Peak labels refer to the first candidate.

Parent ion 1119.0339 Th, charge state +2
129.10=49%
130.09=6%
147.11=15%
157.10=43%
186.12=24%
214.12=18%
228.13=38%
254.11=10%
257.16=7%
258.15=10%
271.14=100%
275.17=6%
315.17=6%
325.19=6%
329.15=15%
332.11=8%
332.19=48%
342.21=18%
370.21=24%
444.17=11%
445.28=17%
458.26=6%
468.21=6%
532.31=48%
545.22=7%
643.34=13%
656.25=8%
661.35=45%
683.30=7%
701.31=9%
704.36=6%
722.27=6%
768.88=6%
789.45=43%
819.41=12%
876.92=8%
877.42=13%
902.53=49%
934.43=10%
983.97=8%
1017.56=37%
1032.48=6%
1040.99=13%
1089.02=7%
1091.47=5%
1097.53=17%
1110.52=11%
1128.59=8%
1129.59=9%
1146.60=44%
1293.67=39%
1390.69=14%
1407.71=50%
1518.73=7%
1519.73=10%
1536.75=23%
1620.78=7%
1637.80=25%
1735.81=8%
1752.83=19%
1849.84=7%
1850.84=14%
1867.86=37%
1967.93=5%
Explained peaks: y1 147.11, y2 275.17, y3 332.19, y4 445.28, y5 532.31, y6 661.35, y7 789.45, y8 902.53, y9 1017.56, y10 1146.60, y11 1293.67, y12 1407.71, y12++ 704.36, y13 1536.75, y13++ 768.88, y14 1637.80, y14++ 819.41, y15 1752.83, y15++ 876.92, y16 1867.86, y16++ 934.43, y17++ 983.97, b9 1091.47, y1-H2O 129.10, y1-NH3 130.09, y2-H2O 257.16, y2-NH3 258.15, y3-NH3 315.17, y6-H2O 643.34, y10-H2O 1128.59, y10-NH3 1129.59, y12-NH3 1390.69, y13-NH3 1519.73, y14-NH3 1620.78, y15-NH3 1735.81, y16-H2O 1849.84, y16-NH3 1850.84, y18-H2O++ 1032.48, precursor-NH3++ 1110.52, int DDT 332.11, int LKES 458.26, y15++ 13C 877.42
Putative peptide: (ac)-IN(deam)VDDTENFEDLKESIGQK
Conf.: 70%
Not ruled out: (ac)-INVDDTENFEDLKESIGQK picked at isotope +1 (20%)
Observed mass: 2236.053 Da

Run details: The sample was taken from Borreliella burgdorferi. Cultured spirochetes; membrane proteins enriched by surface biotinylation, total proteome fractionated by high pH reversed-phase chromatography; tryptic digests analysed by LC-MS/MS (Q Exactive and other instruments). Conditions of this sample: run type: fraction series; strain: B31-5A4; extract: total proteome, high pH reversed-phase fractionation; fraction: fraction 10.